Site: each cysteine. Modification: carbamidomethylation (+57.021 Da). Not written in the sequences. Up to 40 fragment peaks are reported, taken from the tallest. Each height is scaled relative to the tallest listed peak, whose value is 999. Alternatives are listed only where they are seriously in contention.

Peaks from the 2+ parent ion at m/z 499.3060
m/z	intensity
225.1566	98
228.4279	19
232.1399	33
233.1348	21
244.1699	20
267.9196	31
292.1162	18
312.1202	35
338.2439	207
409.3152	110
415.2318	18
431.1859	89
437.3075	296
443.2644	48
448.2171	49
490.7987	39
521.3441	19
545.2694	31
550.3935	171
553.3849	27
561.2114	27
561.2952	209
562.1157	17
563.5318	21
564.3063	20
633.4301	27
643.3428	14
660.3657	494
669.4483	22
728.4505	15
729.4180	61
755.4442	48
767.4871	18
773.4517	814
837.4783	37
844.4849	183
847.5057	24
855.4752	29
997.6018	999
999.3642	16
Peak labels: 225.1566 is b2; 232.1399 is y2; 338.2439 is b3; 409.3152 is a4; 431.1859 is y4-NH3; 437.3075 is b4; 448.2171 is y4; 490.7987 is prec-NH3^2+; 550.3935 is b5; 561.2952 is y5; 633.4301 is b6-H2O; 643.3428 is y6-NH3; 660.3657 is y6; 755.4442 is y7-H2O; 773.4517 is y7; 997.6018 is prec
Candidates, best first:
#1 [Delta:H(2)C(2)]-VVIVITDGR 45%
#2 [Delta:H(2)C(2)]-VIVVITDGR 30%
The order of two neighbouring residues is in doubt.

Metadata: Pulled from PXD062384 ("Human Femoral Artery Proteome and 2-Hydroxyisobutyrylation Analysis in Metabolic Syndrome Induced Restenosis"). The sample comes from Homo sapiens. The peptides result from digestion with trypsin. Instrument used: timsTOF Pro. Fragments with a clear isotope pattern were recalculated as singly charged ions.